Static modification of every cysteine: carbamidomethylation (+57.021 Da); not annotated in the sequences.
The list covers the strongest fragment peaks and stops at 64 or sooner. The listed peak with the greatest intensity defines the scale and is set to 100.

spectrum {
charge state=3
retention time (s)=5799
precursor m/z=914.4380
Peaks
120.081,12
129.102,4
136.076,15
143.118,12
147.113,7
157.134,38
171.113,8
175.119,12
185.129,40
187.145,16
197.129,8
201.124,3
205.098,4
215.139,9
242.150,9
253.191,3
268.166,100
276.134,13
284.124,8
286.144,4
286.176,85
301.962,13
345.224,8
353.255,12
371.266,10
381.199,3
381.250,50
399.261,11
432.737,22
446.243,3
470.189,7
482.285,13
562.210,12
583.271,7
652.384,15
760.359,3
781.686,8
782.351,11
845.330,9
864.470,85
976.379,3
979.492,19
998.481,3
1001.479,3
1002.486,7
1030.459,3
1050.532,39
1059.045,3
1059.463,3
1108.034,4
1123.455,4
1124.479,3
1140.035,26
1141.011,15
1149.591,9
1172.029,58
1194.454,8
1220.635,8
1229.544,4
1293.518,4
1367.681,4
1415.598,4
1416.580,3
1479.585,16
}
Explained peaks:
y(1)	175.119
y(3)	345.224
y(4)	482.285
y(6)	652.384
y(8)	864.470
y(8)^2+	432.737
y(9)	979.492
y(10)	1050.532
y(11)	1149.591
y(12)	1220.635
y(13)	1367.681
y(19)^2+	1030.459
y(22)^2+	1172.029
b(2)	185.129
b(3)	286.176
b(4)	399.261
b(3)-H2O	268.166
b(4)-H2O	381.250
a(2)	157.134
a(4)	371.266
internal AV-CO	143.118
internal AV	171.113
internal IT-CO	187.145
internal IT-H2O	197.129
internal IT	215.139
internal AVA	242.150
internal PGE	284.124
internal PGEGE	470.189
internal PGEGEI	583.271
Top candidate: AITLPGEGEIM[+15.9949]DMM[+15.9949]AVADPDAVHAVR
Certainty: possible, 50%
Lower-ranked matches: AITLPGEGEIMDM[+15.9949]M[+15.9949]AVADPDAVHAVR (unlikely, 35%); AITLPGEGEIM[+15.9949]DM[+15.9949]MAVADPDAVHAVR (unlikely, 10%)
Localization is not certain.
Neutral mass: 2740.292 Da

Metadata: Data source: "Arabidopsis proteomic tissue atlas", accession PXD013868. Organism of origin: Arabidopsis thaliana. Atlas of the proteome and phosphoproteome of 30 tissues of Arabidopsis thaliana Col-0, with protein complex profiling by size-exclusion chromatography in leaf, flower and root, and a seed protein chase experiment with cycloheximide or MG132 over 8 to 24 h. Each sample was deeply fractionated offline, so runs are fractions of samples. Sample conditions: strain: Columbia-0; genotype: wild type. The proteins underwent trypsin digestion. Spectra were recorded on Q Exactive HF using HCD fragmentation.